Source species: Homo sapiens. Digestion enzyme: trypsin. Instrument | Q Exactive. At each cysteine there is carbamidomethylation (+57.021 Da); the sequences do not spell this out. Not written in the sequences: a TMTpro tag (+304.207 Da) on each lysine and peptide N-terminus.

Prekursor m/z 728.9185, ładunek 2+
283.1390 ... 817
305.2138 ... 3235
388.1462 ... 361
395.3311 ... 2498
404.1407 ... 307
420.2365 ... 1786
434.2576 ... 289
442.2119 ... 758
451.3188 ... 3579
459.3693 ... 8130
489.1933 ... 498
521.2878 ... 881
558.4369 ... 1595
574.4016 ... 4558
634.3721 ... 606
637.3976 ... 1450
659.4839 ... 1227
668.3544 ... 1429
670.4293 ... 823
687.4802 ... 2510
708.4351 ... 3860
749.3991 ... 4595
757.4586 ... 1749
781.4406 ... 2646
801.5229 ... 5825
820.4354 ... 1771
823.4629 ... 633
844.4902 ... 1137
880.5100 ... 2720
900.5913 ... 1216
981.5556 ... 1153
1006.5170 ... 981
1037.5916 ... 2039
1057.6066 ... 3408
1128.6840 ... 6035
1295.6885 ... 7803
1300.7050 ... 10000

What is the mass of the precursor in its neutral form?
In daltons, 1455.822, from (m/z − 1.00728) × 2.

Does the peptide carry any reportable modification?
No, none to report.

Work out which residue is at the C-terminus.
K, lysine.

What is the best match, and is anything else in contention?
DTLDAWK
Confidence: 0.99

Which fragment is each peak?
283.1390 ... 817 n/a
305.2138 ... 3235 tag ion
388.1462 ... 361 n/a
395.3311 ... 2498 n/a
404.1407 ... 307 n/a
420.2365 ... 1786 b1
434.2576 ... 289 n/a
442.2119 ... 758 n/a
451.3188 ... 3579 y1
459.3693 ... 8130 n/a
489.1933 ... 498 n/a
521.2878 ... 881 b2
558.4369 ... 1595 n/a
574.4016 ... 4558 n/a
634.3721 ... 606 b3
637.3976 ... 1450 y2
659.4839 ... 1227 n/a
668.3544 ... 1429 n/a
670.4293 ... 823 n/a
687.4802 ... 2510 n/a
708.4351 ... 3860 y3
749.3991 ... 4595 b4
757.4586 ... 1749 n/a
781.4406 ... 2646 n/a
801.5229 ... 5825 n/a
820.4354 ... 1771 b5
823.4629 ... 633 y4
844.4902 ... 1137 n/a
880.5100 ... 2720 n/a
900.5913 ... 1216 n/a
981.5556 ... 1153 n/a
1006.5170 ... 981 b6
1037.5916 ... 2039 y6
1057.6066 ... 3408 n/a
1128.6840 ... 6035 n/a
1295.6885 ... 7803 n/a
1300.7050 ... 10000 n/a